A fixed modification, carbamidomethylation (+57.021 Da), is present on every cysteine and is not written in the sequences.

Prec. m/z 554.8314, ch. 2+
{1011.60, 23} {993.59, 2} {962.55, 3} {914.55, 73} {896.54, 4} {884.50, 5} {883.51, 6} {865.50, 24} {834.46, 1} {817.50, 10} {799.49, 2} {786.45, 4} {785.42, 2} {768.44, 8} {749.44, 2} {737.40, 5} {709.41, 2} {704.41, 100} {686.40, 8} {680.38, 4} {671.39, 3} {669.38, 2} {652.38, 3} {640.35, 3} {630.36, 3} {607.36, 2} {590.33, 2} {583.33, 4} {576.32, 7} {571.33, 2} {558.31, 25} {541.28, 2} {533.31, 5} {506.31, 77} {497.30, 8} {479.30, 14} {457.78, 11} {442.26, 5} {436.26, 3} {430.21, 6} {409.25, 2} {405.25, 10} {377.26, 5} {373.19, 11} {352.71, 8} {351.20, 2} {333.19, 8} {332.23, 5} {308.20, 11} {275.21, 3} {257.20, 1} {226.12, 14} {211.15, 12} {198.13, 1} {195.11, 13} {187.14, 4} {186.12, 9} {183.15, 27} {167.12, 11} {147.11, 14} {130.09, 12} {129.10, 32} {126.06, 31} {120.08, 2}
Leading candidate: PPPLPQFGKK
Reliability: confident
Modified residues: none; Chemical formula: C54H85N13O12; Error: +3.8 ppm; Intensity explained: 80%; Taxon: Homo sapiens; Precursor neutral mass: 1107.648 Da; Order not fixed by the main ion series: none
Peak identities:
704.41	y6
506.31	y9^2
914.55	y8
129.10	y1-H2O
183.15	PL-CO internal
558.31	PQFGK internal
1011.60	y9
226.12	PQ internal
479.30	y4
147.11	y1
195.11	b2
130.09	y1-NH3
211.15	PL internal
373.19	PQF internal
457.78	y8^2
308.20	PPL internal
167.12	a2
817.50	y7
405.25	b4
186.12	GK internal
333.19	FGK internal
352.71	y6^2
430.21	PQFG internal
533.31	PPLPQ internal
377.26	a4
332.23	y3
680.38	PPLPQF internal
583.33	PLPQF internal
962.55	b9
436.26	PLPQ internal
640.35	PLPQFG internal
630.36	b6
275.21	y2
590.33	y5-NH3
607.36	y5
120.08	F immonium
409.25	y7^2
257.20	y2-H2O
198.13	PQ-CO internal
834.46	b8

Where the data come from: The specimen is from Homo sapiens. MS2 fragmentation method: HCD.